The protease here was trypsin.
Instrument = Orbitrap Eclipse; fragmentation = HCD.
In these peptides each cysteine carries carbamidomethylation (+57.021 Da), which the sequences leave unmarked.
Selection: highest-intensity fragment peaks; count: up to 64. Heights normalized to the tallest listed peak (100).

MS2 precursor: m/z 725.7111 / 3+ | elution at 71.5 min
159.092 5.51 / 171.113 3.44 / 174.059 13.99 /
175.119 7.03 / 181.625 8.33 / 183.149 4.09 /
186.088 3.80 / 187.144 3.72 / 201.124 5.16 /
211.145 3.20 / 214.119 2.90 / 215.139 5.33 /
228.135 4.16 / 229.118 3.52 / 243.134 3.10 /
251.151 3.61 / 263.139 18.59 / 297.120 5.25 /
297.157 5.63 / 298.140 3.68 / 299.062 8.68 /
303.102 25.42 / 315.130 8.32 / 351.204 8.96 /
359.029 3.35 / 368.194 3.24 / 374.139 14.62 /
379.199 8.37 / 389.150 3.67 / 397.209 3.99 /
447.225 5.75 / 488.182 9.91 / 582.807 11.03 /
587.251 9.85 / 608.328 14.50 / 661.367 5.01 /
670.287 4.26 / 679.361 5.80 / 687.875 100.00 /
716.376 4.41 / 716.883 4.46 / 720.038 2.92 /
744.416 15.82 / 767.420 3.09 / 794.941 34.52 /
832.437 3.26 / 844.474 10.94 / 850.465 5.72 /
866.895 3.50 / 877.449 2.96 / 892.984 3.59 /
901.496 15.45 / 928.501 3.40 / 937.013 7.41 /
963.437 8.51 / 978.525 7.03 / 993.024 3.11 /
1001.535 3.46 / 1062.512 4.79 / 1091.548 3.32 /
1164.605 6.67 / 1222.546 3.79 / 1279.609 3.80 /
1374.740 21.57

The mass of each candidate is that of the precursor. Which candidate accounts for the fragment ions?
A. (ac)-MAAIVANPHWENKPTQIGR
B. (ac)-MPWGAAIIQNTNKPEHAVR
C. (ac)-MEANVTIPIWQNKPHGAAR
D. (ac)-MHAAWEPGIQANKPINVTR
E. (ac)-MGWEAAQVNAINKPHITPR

C
The number of matched b and y ions is 3 for A, 3 for B, 19 for C, 3 for D and 4 for E.

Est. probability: 99%
Interpreted peaks: [(175.119, "y1"), (608.328, "y6"), (850.465, "y8"), (978.525, "y9"), (1164.605, "y10"), (582.807, "y10++"), (1374.740, "y12"), (687.875, "y12++"), (744.416, "y13++"), (794.941, "y14++"), (844.474, "y15++"), (901.496, "y16++"), (937.013, "y17++"), (1001.535, "y18++"), (174.059, "b1"), (303.102, "b2"), (374.139, "b3"), (488.182, "b4"), (587.251, "b5"), (679.361, "y12-NH3++"), (892.984, "y16-NH3++"), (928.501, "y17-NH3++"), (993.024, "y18-NH3++"), (670.287, "b6-H2O"), (720.038, "precursor-NH3+++"), (183.149, "int(IP-CO)"), (186.088, "int(AN)"), (187.144, "int(TI-CO)"), (201.124, "int(VT)"), (211.145, "int(IP)"), (214.119, "int(NV)"), (215.139, "int(TI)"), (297.120, "int(EAN-H2O)"), (315.130, "int(EAN)"), (767.420, "int(PIWQNK)"), (159.092, "W immonium")]